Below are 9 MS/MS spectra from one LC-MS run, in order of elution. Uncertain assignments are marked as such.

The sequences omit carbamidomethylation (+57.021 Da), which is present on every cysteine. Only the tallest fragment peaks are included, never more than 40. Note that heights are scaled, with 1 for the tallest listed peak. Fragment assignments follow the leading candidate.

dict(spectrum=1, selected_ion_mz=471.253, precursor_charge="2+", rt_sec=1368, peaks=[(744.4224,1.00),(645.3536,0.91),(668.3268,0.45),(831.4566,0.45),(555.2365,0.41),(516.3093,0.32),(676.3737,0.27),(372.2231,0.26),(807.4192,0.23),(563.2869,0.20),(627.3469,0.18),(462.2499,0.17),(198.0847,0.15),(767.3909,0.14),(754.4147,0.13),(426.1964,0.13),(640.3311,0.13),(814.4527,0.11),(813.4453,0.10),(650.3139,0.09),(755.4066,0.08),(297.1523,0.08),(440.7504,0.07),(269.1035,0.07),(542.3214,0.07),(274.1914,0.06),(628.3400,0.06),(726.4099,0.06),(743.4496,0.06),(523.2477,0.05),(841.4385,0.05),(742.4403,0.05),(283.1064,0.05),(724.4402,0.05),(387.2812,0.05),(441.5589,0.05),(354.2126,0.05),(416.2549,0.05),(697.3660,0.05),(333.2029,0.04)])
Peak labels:
mz,ion
274.1914,y2 +VR
516.3093,y4 +EI
645.3536,y5 +E
744.4224,y6 +V
813.4453,y7 +S[Dehydrated]
198.0847,b2 +QS[Dehydrated]
297.1523,b3 +V
426.1964,b4 +E
555.2365,b5 +E
668.3268,b6 +I
767.3909,b7 +V
627.3469,y5-H2O
628.3400,y5-NH3
726.4099,y6-H2O
650.3139,b6-H2O
640.3311,a6
462.2499,p-H2O++
Possible identities: {"QS[Dehydrated]VEEIVR": "75%"}

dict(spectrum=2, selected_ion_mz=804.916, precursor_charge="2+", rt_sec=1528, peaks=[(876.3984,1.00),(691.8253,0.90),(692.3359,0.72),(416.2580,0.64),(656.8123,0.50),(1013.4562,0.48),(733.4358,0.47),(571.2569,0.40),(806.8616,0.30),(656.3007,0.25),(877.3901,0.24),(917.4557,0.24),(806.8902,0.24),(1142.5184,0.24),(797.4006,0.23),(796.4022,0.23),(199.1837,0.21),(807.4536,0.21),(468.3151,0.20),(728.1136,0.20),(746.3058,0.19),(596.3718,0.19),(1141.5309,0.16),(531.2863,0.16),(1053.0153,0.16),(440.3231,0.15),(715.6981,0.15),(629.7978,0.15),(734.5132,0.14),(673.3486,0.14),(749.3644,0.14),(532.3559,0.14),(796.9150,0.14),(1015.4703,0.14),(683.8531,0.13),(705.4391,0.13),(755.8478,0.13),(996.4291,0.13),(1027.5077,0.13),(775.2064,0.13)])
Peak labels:
mz,ion
416.2580,y4
531.2863,y5 +D
876.3984,y8 +GCQ
1013.4562,y9 +H
1141.5309,y10 +Q
571.2569,y10++
656.3007,y12++ +GI
691.8253,y13++ +A
468.3151,b5
596.3718,b6 +Q
733.4358,b7 +H
996.4291,y9-NH3
673.3486,b13-H2O++
199.1837,a2
440.3231,a5
705.4391,a7
796.4022,p-NH3++
Possible identities: {"LIAGIQHGCQDIGAR": "80%"}

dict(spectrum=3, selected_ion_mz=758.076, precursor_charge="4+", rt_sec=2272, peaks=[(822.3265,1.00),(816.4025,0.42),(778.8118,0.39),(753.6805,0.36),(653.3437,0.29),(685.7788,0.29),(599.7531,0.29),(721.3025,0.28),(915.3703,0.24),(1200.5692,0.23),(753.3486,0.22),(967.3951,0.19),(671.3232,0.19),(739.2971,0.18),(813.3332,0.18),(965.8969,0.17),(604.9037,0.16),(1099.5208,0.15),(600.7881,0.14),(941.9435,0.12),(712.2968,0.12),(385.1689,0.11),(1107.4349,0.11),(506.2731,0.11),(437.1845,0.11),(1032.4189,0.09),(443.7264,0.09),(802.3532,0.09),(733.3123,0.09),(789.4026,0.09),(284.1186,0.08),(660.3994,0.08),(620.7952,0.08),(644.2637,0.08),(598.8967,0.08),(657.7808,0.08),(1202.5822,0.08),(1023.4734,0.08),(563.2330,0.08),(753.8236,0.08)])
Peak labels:
mz,ion
802.3532,y6
599.7531,y9++ +HCV
685.7788,y11++ +GN[Deamidated]
721.3025,y12++ +A
778.8118,y13++ +D
822.3265,y14++ +S
915.3703,y15++ +W
965.8969,y16++ +T
644.2637,y16+++
506.2731,b5
653.3437,b6 +F
816.4025,b7 +Y
1099.5208,b10 +PGE
1200.5692,b11 +T
600.7881,b11++
712.2968,y12-H2O++
813.3332,y14-H2O++
753.8236,p-NH3++++
385.1689,int. PGET
Possible identities: {"SPAHLFYPGETWSDAGN[Deamidated]HCVTHQCEK": "85%"}
Formula: C131H185N37O43S2 | Backbone bonds with an ion: 11 of 25 | Protein: Mucin-5AC (MUC5AC, P98088)

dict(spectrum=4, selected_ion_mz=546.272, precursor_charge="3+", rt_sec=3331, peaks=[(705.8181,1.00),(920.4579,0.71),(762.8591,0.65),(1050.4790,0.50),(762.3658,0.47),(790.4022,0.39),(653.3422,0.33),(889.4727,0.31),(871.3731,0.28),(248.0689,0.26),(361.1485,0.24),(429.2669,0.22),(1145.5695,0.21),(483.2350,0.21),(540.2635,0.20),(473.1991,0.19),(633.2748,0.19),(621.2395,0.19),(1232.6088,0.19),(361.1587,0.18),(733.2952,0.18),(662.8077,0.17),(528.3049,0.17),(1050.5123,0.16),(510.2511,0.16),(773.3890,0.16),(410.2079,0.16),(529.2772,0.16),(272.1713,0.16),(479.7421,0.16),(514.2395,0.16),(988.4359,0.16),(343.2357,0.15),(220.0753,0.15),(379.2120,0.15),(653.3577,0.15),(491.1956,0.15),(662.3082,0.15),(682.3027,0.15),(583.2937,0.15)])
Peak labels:
mz,ion
540.2635,y4
653.3577,y5 +L
790.4022,y6 +H
1050.4790,y8 +ME
662.3082,y10++ +CL
705.8181,y11++ +S
762.3658,y12++ +L
773.3890,y6-NH3
1145.5695,y9-H2O
662.8077,y10++ M+1
Possible identities: {"ILSCLMEHLYTEK": "99%"}
Formula: C72H117N17O22S2 | Backbone bonds with an ion: 7 of 12 | Protein: Golgi apparatus protein 1 (GLG1, Q92896) | Termini: one end was not made by the enzyme

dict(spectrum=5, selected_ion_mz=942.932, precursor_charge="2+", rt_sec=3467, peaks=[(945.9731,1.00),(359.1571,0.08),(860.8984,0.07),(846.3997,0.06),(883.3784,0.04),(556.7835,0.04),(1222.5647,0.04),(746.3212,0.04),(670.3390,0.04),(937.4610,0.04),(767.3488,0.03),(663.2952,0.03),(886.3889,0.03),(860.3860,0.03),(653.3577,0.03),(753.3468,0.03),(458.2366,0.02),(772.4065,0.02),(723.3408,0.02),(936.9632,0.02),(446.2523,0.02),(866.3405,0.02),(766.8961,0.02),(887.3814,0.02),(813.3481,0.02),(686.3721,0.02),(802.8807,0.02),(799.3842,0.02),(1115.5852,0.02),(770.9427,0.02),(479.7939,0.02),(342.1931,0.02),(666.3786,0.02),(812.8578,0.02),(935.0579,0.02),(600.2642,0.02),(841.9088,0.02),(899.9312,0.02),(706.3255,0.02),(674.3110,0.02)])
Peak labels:
mz,ion
746.3212,y5
883.3784,y6 +H
1222.5647,y9 +PEI
812.8578,y13++
886.3889,y14++ +F
663.2952,b6
767.3488,b13++
860.3860,b14++ +W
Possible identities: {"IFGESEPEIHEQHWF": "90%"}
Formula: C88H117N21O26 | Backbone bonds with an ion: 7 of 14 | Protein: C-type mannose receptor 2 (MRC2, Q9UBG0) | Termini: one end was not made by the enzyme

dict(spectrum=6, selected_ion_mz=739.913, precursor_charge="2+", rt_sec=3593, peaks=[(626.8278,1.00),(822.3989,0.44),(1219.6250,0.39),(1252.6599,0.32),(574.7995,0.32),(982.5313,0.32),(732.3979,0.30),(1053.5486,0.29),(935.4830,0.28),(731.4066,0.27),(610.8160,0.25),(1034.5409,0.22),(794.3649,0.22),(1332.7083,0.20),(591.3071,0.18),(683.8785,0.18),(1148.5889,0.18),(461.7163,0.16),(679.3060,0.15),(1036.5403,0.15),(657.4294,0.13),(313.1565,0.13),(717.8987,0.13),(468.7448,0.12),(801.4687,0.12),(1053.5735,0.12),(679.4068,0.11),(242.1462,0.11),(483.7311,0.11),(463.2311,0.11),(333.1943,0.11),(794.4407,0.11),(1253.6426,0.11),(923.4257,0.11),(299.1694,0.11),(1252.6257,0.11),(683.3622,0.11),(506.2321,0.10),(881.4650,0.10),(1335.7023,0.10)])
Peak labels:
mz,ion
657.4294,y6
794.4407,y7 +D[Cation:Na]
881.4650,y8 +S
982.5313,y9 +T
1053.5486,y10 +A
591.3071,y11++ +Q
1252.6599,y12 +A
626.8278,y12++
683.3622,y13++ +L
822.3989,b8
935.4830,b9 +L
1034.5409,b10 +V
1148.5889,b11 +N
1219.6250,b12 +A
1332.7083,b13 +I
1036.5403,y10-NH3
731.4066,p-NH3++
299.1694,int. NAI
Possible identities: {"ILAQATSDLVNAIK + a sodium ion in place of a proton (+21.982 Da) (site open)": "90%"}
Protein: Talin-1 (TLN1, Q9Y490)

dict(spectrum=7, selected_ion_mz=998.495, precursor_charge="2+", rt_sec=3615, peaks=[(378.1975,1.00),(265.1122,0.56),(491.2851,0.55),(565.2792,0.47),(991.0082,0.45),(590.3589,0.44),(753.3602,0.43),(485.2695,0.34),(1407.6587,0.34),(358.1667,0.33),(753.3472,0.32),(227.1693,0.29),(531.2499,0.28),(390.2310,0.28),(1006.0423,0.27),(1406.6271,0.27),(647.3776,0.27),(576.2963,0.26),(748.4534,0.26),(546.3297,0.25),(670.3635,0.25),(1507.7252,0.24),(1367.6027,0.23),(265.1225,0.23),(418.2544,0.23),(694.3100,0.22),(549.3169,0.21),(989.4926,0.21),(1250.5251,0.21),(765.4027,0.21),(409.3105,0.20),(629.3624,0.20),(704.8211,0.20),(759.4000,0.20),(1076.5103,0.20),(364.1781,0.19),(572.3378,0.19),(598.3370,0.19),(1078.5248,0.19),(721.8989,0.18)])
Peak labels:
mz,ion
759.4000,y6
1250.5251,y10
1406.6271,y12 +GV
753.3602,y13++ +V
265.1225,b2 +TY
378.1975,b3 +L
491.2851,b4 +I
590.3589,b5 +V
647.3776,b6 +G
572.3378,b5-H2O
629.3624,b6-H2O
989.4926,p-H2O++
Possible identities: {"TYLIVGVCSDELTHNFK": "85%"}
Formula: C89H138N22O28S | Backbone bonds with an ion: 7 of 16 | Protein: Choline-phosphate cytidylyltransferase A (PCYT1A, P49585) | Termini: one end was not made by the enzyme

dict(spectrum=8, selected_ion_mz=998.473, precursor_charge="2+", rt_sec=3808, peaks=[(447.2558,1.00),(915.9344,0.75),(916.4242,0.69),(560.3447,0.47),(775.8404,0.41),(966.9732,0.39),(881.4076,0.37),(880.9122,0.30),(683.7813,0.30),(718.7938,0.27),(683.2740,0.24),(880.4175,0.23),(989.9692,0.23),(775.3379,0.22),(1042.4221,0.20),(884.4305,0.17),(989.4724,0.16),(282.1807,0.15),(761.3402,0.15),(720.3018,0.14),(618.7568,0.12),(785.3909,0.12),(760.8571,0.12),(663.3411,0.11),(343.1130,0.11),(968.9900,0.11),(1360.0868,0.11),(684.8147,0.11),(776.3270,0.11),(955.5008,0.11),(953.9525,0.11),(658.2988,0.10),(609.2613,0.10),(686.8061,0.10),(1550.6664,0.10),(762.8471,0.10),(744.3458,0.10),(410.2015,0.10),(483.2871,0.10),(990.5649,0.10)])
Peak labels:
mz,ion
447.2558,y4
560.3447,y5 +L
1042.4221,b9
618.7568,b11++ +GH
683.2740,b12++ +E
718.7938,b13++ +A
775.3379,b14++ +L
880.4175,b16++ +PL
915.9344,b17++ +A
989.4724,p-H2O++
989.9692,p-NH3++
282.1807,int. ALP
683.7813,b12++ M+1
775.8404,b14++ M+1
880.9122,b16++ M+1
881.4076,b16++ M+2
Possible identities: {"KGDTFSCM[Oxidation]VGHEALPLAF": "80%"}

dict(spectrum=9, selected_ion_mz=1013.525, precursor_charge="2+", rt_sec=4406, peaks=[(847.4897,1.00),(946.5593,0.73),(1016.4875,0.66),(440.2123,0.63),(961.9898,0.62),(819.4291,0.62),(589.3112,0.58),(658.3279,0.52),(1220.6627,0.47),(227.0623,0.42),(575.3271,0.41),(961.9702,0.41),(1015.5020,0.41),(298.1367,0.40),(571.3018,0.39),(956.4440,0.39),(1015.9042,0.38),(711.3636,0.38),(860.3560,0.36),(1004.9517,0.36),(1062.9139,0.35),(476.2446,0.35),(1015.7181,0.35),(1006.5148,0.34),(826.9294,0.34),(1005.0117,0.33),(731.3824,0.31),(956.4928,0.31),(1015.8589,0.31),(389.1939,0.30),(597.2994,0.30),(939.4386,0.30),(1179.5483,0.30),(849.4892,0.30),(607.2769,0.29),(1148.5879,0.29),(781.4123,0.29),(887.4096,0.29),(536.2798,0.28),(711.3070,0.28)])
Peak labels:
mz,ion
847.4897,y7
946.5593,y8 +V
476.2446,b5
589.3112,b6 +L
1179.5483,b12
571.3018,b6-H2O
658.3279,b7-H2O
1005.0117,p-NH3++
Possible identities: {"SSTVTLSMSADVPLVVEYK": "30%"}

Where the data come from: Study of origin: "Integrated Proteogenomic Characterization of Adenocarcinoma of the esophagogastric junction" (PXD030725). The material is from Homo sapiens. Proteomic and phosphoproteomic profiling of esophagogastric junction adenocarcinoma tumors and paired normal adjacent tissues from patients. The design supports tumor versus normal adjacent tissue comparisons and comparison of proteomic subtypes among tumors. The sample: material: esophagogastric junction tissue. The proteins had been digested by trypsin. The measurements were made on autoflex.